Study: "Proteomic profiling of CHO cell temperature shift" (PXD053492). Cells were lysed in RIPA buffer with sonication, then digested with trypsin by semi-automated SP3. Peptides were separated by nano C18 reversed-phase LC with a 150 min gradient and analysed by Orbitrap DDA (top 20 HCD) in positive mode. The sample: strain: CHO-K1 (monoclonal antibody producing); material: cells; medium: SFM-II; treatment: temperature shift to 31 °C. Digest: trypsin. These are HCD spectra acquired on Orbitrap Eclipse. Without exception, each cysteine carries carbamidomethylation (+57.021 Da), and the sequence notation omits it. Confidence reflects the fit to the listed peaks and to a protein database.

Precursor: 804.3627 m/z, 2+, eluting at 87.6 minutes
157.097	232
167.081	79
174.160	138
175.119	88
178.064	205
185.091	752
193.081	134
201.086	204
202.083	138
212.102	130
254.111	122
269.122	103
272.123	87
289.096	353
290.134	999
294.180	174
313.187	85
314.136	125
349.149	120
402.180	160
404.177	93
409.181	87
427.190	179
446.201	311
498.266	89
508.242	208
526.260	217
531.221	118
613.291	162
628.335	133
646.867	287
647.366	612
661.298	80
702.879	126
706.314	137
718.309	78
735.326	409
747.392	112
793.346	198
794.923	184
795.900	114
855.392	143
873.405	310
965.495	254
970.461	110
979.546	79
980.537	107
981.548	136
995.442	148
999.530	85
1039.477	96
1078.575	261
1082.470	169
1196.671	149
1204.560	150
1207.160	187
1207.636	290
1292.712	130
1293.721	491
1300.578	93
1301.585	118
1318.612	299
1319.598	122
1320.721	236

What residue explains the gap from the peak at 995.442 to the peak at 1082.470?
The residue mass of serine (S) is 87.032, which matches the gap of 87.028.

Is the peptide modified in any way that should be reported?
Modifications to report: none.

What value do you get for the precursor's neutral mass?
(m/z − 1.00728) × 2 = 1606.711 Da.

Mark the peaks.
193.081 y2+ +SS, 290.134 y3+ +P, 404.177 y4+ +N, 735.326 y7+ +PSF, 995.442 y9+ +PY, 1082.470 y10+ +S, 212.102 b3+ +GGP, 269.122 b4+ +G, 427.190 b6+ +SA, 526.260 b7+ +V, 613.291 b8+ +S, 873.405 b10+ +PY, 970.461 b11+ +P, 1204.560 b13+ +SF, 1318.612 b14+ +N, 272.123 y3-H2O+, 718.309 y7-NH3+, 409.181 b6-H2O+, 855.392 b10-H2O+, 1039.477 b12-H2O+, 1300.578 b14-H2O+, 1301.585 b14-NH3+, 498.266 a7+, 349.149 internal SFN, 446.201 internal PSFN, 706.314 internal PYPSFN

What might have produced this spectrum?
{"GGPGSAVSPYPSFNPSS": "99%"}

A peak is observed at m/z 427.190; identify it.
That's b6+ at m/z 427.190, in other words the first 6 residues (GGPGSA), charge 1+.

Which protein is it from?
Annexin (Anxa1, G3I5L3), residues 30 to 46 (not unique: other genes encoding it, 1).